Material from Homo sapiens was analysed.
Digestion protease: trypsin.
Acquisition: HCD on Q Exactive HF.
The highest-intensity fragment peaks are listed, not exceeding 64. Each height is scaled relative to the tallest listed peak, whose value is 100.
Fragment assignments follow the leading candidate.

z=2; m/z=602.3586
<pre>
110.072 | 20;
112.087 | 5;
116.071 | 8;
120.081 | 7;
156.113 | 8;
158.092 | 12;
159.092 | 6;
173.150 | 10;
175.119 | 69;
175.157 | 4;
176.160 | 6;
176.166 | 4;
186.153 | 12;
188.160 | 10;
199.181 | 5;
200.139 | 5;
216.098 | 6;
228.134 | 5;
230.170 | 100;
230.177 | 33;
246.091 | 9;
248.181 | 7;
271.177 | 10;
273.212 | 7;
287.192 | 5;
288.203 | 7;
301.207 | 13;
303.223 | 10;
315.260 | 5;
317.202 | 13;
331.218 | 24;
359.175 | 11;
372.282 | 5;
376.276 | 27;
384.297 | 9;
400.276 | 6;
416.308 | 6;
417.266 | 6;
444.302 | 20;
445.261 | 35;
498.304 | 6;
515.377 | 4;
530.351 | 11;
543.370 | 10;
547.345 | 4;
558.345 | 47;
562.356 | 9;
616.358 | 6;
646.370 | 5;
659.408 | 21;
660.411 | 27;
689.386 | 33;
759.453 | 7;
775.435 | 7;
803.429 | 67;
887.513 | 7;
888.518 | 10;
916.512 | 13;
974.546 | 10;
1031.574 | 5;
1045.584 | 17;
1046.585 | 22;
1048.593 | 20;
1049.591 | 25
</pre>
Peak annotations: 175.119 y1 | 288.203 y2 | 646.370 y5 | 759.453 y6 | 887.513 y7 | 317.202 b1 | 445.261 b2 | 558.345 b3 | 689.386 b4 | 803.429 b5 | 916.512 b6 | 158.092 y1-NH3 | 271.177 y2-NH3 | 498.304 y4-NH3 | 417.266 a2 | 530.351 a3 | 775.435 a5 | 888.518 a6 | 359.175 LMN internal | 112.087 immonium R-NH3 | 230.170 whole tag
Assignment: (+229.16)-SQLMNLIR
Confidence: confident, 99%
Modified residues: a TMT 6/10/11-plex tag on the N-terminus; Monoisotopic mass: 1202.7008 Da; Precursor mass error: +1.5 ppm; Matched intensity: 50%; Backbone bonds with an ion: 7 of 7; Source protein: Immediate early response 3-interacting protein 1 (IER3IP1, Q9Y5U9); Residues whose order the peaks leave open: none